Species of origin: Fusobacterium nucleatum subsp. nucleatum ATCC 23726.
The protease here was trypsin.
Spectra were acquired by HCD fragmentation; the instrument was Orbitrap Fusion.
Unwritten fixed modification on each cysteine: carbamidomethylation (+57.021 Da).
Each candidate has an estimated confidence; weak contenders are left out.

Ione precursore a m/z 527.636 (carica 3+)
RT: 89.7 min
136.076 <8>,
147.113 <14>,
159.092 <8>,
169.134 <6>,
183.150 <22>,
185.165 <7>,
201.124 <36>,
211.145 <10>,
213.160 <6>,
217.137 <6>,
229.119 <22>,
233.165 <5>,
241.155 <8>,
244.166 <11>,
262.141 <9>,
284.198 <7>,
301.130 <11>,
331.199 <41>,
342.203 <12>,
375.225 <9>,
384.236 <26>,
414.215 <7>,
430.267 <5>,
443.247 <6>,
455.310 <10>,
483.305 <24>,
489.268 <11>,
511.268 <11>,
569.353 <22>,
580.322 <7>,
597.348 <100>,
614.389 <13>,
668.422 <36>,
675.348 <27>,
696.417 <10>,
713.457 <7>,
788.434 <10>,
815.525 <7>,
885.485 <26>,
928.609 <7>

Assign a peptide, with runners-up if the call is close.
RGVAVNVPIWNLDK
Assignment confidence: 0.99

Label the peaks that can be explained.
147.113 [y1], 262.141 [y2], 375.225 [y3], 489.268 [y4], 675.348 [y5], 788.434 [y6], 885.485 [y7], 443.247 [y7²⁺], 384.236 [b4], 483.305 [b5], 597.348 [b6], 696.417 [b7], 580.322 [b6-NH3], 455.310 [a5], 569.353 [a6], 668.422 [a7], 183.150 [internal-PI-CO], 211.145 [internal-PI], 301.130 [internal-WN], 414.215 [internal-IWN], 511.268 [internal-PIWN], 159.092 [imm(W)]
Likely interfering peptide: DILVLAVPSK [z=2] - 229.119 [b2], 331.199 [y3], 342.203 [b3], 430.267 [y4], 614.389 [y6], 713.457 [y7]